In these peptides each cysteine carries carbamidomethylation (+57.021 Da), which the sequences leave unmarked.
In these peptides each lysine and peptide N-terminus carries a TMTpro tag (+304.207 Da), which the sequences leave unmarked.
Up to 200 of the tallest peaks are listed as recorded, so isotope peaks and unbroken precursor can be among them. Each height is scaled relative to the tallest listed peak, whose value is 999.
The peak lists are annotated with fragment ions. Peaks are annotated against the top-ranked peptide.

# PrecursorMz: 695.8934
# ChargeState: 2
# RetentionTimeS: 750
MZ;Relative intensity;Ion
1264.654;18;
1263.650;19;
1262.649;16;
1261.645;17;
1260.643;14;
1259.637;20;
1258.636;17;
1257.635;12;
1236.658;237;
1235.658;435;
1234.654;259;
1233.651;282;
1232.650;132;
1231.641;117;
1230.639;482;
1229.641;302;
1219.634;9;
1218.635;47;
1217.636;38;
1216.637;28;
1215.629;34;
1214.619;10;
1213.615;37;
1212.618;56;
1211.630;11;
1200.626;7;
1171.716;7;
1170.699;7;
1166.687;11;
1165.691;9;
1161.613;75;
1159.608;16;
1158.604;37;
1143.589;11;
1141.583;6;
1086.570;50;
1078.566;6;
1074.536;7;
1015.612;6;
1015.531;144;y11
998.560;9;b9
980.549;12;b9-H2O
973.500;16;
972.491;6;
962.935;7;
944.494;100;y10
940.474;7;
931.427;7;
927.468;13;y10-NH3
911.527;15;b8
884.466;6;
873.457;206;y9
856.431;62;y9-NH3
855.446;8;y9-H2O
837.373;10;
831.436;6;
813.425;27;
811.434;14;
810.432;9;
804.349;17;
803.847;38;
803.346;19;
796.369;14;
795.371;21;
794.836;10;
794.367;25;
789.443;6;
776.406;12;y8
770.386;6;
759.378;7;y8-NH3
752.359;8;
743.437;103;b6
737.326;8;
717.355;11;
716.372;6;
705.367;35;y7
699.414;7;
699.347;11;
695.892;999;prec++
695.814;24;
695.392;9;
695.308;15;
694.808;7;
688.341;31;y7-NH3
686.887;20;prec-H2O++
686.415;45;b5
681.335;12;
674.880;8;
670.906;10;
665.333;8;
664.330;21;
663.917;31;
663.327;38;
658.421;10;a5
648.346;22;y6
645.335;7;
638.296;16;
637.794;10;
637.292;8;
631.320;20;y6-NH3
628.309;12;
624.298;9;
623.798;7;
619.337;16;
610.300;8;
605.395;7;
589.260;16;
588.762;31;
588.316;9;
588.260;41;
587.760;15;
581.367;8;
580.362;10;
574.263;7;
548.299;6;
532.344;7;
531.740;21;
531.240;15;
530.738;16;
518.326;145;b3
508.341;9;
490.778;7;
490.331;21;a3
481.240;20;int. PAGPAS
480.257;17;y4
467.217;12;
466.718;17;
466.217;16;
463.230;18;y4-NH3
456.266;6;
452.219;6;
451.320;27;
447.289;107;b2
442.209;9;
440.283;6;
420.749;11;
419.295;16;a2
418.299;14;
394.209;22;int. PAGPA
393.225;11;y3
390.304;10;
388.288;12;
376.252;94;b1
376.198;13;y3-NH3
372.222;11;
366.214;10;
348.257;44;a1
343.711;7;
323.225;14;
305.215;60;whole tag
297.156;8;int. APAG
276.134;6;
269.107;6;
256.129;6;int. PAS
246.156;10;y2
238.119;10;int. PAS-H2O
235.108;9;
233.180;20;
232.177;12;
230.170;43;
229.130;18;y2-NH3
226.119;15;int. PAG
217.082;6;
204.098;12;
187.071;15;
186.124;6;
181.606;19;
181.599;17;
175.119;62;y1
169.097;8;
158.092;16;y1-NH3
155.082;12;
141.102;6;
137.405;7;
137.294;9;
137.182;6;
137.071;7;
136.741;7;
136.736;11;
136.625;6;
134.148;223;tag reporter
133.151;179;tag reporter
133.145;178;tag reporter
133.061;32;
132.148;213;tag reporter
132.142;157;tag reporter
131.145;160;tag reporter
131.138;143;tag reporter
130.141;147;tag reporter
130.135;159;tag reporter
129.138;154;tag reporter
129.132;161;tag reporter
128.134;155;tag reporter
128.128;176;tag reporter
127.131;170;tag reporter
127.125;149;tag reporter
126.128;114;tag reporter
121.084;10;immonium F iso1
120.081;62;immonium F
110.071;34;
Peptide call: AAAPAGPASFAR
Probability correct: 99%
Lower-ranked matches: none in contention
PTMs: only the fixed ones
Formula: C56[13C]7H100N16[15N]2O17
Error: +2.4 ppm
Intensity explained: 56%
Cleavages seen: 10 of 11
Neutral mass: 1389.772 Da

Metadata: Sample: Mus musculus. The sample: multiplex: pooled TMTpro-16plex channels of mixed experimental conditions. The digesting enzyme was trypsin. Fragmentation was carried out by HCD, with Orbitrap Eclipse as the instrument.